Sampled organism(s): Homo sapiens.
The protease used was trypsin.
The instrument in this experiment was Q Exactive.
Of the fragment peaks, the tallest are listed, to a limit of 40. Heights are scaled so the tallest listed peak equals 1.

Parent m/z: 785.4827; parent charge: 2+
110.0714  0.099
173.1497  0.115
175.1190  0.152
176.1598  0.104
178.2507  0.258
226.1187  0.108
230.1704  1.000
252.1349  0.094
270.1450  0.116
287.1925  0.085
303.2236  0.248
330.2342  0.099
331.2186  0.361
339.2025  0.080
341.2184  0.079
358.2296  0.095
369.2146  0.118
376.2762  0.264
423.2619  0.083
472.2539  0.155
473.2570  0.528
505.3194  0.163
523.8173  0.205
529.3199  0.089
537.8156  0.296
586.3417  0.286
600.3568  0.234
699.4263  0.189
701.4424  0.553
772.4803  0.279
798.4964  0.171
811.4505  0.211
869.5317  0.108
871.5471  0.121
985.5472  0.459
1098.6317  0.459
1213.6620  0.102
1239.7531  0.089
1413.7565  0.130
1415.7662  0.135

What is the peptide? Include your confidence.
(tmt)-TPTAVVAPVEK(tmt) (confident)

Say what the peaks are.
230.1704 is whole tag, 252.1349 is int PTA-18, 270.1450 is int PTA, 303.2236 is a1, 331.2186 is b1, 341.2184 is int AVVA, 369.2146 is int PTAV, 376.2762 is y1, 505.3194 is y2, 529.3199 is b3, 600.3568 is b4, 699.4263 is b5, 701.4424 is y4, 772.4803 is y5, 798.4964 is b6, 869.5317 is b7, 871.5471 is y6, 1239.7531 is y10

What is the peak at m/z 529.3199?
m/z 529.3199 represents b3, namely the first 3 residues (TPT), charge 1+.

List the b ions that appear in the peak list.
b1, b3, b4, b5, b6 and b7.

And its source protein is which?
CAP-Gly domain-containing linker protein 1 (CLIP1, P30622), residues 25 to 35.